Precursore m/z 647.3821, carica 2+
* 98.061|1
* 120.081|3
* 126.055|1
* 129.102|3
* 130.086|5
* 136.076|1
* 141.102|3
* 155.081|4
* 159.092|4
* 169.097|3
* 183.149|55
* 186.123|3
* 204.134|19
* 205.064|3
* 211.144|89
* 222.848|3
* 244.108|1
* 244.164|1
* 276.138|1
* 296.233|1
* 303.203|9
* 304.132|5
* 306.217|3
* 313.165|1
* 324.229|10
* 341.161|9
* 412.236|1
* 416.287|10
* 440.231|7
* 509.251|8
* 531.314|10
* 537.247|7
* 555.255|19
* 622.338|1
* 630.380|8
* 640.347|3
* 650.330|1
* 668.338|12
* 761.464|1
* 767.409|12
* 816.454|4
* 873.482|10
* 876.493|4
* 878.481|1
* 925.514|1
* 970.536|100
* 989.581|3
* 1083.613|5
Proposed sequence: no peptide assigned
Observed mass: 1292.750 Da

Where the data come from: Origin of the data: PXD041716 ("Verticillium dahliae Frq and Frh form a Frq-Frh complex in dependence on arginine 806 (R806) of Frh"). This one is from Verticillium dahliae JR2. Recorded for this sample: strain: JR2; material: mycelium; medium: simulated xylem medium; time: 2 days; extract: GFP pull-down eluate. Protease used: trypsin. Spectrometer: Q Exactive HF. Multiply charged fragments may be listed at their singly charged m/z, since the data were charge-deconvoluted.